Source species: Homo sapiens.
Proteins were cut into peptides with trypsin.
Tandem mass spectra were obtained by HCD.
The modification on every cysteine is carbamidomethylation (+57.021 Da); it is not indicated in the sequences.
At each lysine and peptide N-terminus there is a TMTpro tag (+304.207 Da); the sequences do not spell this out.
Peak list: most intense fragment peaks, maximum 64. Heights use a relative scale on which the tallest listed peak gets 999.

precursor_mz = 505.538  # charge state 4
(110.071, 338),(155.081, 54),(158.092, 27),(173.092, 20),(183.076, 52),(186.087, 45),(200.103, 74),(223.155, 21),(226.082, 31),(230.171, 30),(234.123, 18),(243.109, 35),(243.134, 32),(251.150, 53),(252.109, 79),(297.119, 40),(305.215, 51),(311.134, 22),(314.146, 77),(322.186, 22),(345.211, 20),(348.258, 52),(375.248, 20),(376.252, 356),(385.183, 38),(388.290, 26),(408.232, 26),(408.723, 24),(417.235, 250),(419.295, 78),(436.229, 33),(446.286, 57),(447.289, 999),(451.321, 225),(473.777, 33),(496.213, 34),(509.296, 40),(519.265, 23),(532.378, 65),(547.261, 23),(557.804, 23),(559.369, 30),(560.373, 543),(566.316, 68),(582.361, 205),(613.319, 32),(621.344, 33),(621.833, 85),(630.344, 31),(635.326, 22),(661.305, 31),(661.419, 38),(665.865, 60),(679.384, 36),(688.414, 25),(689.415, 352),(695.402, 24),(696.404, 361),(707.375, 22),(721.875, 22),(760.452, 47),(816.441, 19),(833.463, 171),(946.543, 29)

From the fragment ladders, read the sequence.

With a charge of 4+, the precursor at m/z 505.538 amounts to 2018.123 Da as a neutral molecule.

y series, read from the C-terminus, starting from water plus a proton (19.018):
y1 451.321: +432.303 = K(+304.21)
y2 582.361: +131.040 = M
y3 696.404: +114.043 = N
y4 833.463: +137.059 = H
y5 946.543: +113.080 = L/I
Final y -> MH+: 1072.59 = a gap, not read here

Series: b; read from: N-terminus; start: a proton (1.007):
b1 376.252: +375.245 = A with the terminal +304.21
b2 447.289: +71.037 = A
b3 560.373: +113.084 = L/I
b4 689.415: +129.042 = E
b5 760.452: +71.037 = A

Across the two ladders, b 760.452 to the complement of y 946.543: 313.14 = a gap, not read here

Together the steps give AALEA{313.14}LHNMK, with each open stretch written as its mass. L = Leu or Ile.

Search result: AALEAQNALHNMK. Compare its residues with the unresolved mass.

313.14: QNA, 313.139 by calculation
The whole peptide comes to 2018.123 Da, against 2018.123 measured.

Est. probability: 0.99
Fragment matches:
y1+: 451.321
y2+: 582.361
y3+: 696.404
y4+: 833.463
y4++: 417.235
y5+: 946.543
y5++: 473.777
y6++: 509.296
y7++: 566.316
y8++: 630.344
y9++: 665.865
b1+: 376.252
b2+: 447.289
b3+: 560.373
b4+: 689.415
b5+: 760.452
y4-NH3+: 816.441
y4-NH3++: 408.723
y7-NH3++: 557.804
y8-NH3++: 621.833
y10-NH3++: 721.875
a1+: 348.258
a2+: 419.295
a3+: 532.378
a4+: 661.419
int(NA-CO): 158.092
int(NA): 186.087
int(AQ): 200.103
int(LH-CO): 223.155
int(QN): 243.109
int(LE): 243.134
int(LH): 251.150
int(HN): 252.109
int(AQN): 314.146
int(ALH): 322.186
int(AQNA): 385.183
int(NALH): 436.229
Imm-H: 110.071
intact tag: 305.215